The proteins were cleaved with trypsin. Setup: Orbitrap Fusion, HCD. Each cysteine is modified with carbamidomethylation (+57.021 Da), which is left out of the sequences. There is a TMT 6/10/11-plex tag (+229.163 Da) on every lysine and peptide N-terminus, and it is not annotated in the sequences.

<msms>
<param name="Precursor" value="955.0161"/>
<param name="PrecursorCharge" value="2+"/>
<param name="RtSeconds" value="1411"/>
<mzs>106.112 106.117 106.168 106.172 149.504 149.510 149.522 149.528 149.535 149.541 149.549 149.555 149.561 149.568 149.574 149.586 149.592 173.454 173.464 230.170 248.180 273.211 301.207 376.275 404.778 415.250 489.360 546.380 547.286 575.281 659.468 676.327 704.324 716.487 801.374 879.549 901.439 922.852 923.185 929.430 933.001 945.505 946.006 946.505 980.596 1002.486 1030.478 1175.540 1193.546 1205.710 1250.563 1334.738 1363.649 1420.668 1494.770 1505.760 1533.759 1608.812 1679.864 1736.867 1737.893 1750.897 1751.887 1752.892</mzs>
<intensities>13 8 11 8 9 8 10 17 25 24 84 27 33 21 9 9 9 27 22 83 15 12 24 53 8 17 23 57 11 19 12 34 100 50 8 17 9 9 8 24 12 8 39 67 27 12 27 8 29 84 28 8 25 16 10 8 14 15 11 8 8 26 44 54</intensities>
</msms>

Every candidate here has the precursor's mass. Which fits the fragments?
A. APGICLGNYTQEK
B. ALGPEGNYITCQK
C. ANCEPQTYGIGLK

The answer is C. For the b and y ions, the match counts are 4 for A, 4 for B and 23 for C.

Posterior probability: 99%
Ions assigned: b4 704.32, y9 1205.71, cleaved tag 230.17, parent-NH3 2+ 946.51, y3 546.38, y1 376.28, y5 716.49, parent-H2O 2+ 946.01, a4 676.33, b8 1193.55, b9 1250.56, y7 980.60, b7 1030.48, b10 1363.65, b1 301.21, b6 929.43, y2 489.36, b3 575.28, y6 879.55, b2 415.25, b11 1420.67, y12 1608.81, b12 1533.76, a1 273.21, y4 659.47, a7 1002.49, a3 547.29, y11 1494.77, a6 901.44, y10 1334.74, b5 801.37, a12 1505.76, b8-H2O 1175.54